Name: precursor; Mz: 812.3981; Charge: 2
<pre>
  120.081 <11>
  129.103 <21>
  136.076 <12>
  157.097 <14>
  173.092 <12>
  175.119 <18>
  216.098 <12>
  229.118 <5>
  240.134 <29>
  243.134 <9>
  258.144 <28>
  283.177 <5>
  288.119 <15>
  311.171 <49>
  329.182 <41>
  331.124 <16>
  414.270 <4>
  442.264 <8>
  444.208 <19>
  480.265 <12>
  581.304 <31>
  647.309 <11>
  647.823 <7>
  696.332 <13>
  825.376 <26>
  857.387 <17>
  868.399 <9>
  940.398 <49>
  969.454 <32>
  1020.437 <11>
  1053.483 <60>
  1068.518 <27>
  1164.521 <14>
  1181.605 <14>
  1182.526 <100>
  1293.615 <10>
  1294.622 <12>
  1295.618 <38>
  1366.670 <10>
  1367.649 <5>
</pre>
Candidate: GVTAIELDEDTGTFR [99%]
Molecular formula: C69H110N18O27 | Calculated monoisotopic mass: 1622.7788 Da | Precursor mass error: +1.8 ppm | Species: Homo sapiens | Stretches of unproven order: G1-V2, T11-F14
Ions assigned:
- y1, 175.119
- y5, 581.304
- y6, 696.332
- y7, 825.376
- y8, 940.398
- y9, 1053.483
- y10, 1182.526
- y11, 1295.618
- b2, 157.097
- b3, 258.144
- b4, 329.182
- b5, 442.264
- y10-H2O, 1164.521
- b3-H2O, 240.134
- b4-H2O, 311.171
- a2, 129.103
- a5, 414.270
- int. TA, 173.092
- int. LD, 229.118
- int. IE, 243.134
- F immonium, 120.081

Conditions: The sample was sourced from Homo sapiens. Sample details: run type: fraction series; strain: Hep3B; material: cells; health: hepatocellular carcinoma; method: Q Exactive, data-dependent LC-MS/MS; fraction: fraction 22. Precursor fragmentation: HCD.